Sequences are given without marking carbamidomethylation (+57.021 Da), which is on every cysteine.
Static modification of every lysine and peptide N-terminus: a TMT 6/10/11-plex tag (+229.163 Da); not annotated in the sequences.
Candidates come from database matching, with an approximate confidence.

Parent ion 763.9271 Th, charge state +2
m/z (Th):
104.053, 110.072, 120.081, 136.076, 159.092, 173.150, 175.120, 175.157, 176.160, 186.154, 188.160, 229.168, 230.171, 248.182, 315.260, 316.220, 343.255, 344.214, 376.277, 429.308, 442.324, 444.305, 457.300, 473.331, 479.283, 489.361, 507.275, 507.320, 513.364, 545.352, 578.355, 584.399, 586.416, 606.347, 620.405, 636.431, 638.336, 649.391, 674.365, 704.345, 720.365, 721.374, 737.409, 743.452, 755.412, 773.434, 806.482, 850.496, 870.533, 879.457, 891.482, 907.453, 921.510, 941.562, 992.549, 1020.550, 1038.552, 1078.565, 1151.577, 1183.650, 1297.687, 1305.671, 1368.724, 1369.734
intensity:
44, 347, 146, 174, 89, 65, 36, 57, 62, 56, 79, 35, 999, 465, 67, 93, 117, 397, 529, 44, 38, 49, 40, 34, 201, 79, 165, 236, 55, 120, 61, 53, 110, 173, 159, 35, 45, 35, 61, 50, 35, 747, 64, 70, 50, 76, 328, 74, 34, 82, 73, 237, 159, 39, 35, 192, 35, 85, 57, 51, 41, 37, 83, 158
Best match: NYVDWIMK
Assignment confidence: 0.99
Modified residues: only the fixed ones | Chemical formula: C66[13C]8H113N13[15N]2O17S | Precursor mass error: +1.8 ppm | Intensity explained: 59% | Bonds covered: 7 of 7 | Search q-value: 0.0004 | Source protein: Complement C1s subcomponent (C1S, P09871) | Position in protein: 670-677 | Species: Homo sapiens | Precursor neutral mass: 1525.840 Da | Order not fixed by the main ion series: none
Identified fragments:
104.053: imm M
136.076: imm Y
159.092: imm W
230.171: whole tag
316.220: a1
344.214: b1
376.277: y1
479.283: a2
507.275: b2
507.320: y2
578.355: a3
606.347: b3
620.405: y3
704.345: b4-NH3
721.374: b4
755.412: parent-NH3++
806.482: y4
879.457: a5
907.453: b5
921.510: y5
1151.577: b7
1183.650: y7

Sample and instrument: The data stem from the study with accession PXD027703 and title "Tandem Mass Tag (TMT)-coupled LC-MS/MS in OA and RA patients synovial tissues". Sample organism: Homo sapiens. Experimental condition: run type: fraction series; material: synovial tissue; mixed groups: rheumatoid arthritis pools and osteoarthritis pools; extract: high pH reversed-phase peptide fraction. The protease used was trypsin. Instrument and fragmentation method: Q Exactive, HCD.